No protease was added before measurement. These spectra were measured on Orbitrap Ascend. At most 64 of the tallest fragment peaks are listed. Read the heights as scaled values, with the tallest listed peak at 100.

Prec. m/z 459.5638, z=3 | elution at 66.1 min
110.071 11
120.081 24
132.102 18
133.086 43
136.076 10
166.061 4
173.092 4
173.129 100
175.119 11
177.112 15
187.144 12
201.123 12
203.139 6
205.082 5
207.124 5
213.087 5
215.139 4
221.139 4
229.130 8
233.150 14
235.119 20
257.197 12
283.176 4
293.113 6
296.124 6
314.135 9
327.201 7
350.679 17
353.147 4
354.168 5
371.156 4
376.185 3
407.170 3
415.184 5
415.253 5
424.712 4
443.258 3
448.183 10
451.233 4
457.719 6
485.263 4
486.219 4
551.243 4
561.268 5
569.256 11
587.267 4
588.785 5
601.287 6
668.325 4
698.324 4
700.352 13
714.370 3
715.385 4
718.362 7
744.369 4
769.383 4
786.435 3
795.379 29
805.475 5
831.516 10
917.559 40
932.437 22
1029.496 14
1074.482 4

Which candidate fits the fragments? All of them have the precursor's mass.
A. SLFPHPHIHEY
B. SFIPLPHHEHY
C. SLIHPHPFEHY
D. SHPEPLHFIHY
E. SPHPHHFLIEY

A = SLFPHPHIHEY. Tally of matched b and y ions: 8 for A, 3 for B, 4 for C, 0 for D and 0 for E.

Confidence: 0.99
Assignments: 173.13 = a2 | 795.38 = y6 | 120.08 = imm. F | 932.44 = y7 | 1029.50 = y8 | 201.12 = b2 | 110.07 = imm. H | 448.18 = y3 | 136.08 = imm. Y | 293.11 = y2-H2O | 457.72 = y7-H2O++ | 588.79 = y9++ | 561.27 = y4 | 698.32 = y5 | 485.26 = HPHI internal